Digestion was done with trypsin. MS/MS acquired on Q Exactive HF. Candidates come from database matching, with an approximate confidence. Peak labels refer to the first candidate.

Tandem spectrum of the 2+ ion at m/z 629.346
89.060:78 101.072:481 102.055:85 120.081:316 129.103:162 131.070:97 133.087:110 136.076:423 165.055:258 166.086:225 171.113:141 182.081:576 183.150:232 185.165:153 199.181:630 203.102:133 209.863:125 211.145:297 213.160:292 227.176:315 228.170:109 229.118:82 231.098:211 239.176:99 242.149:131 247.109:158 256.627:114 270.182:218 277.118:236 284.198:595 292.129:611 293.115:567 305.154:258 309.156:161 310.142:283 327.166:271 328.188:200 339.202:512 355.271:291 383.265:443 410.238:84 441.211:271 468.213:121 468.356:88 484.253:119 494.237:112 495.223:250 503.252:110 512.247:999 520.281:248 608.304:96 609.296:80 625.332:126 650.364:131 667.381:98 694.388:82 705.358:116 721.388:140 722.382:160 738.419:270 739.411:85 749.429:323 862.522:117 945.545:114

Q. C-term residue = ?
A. Residue: tyrosine (Y).

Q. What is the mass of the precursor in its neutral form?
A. Take the m/z, subtract 1.00728, multiply what remains by 2, and you get 1256.677 Da.

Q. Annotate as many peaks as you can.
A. 182.08: y1; 310.14: y2; 520.28: y4; 705.36: y6; 227.18: b2; 667.38: b6; 738.42: b7; 292.13: y2-H2O; 293.12: y2-NH3; 503.25: y4-NH3; 721.39: b7-NH3; 199.18: a2; 309.16: internal-PTQ-H2O; 327.17: internal-PTQ; 339.20: internal-PLQ; 441.21: internal-PTQN; 512.25: internal-PTQNA; 101.07: Q immonium; 136.08: Y immonium

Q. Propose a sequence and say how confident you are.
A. {"LLPTQNAPLQY": 0.99}

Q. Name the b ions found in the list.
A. b2, b6 and b7.

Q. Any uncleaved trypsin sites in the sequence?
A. None present.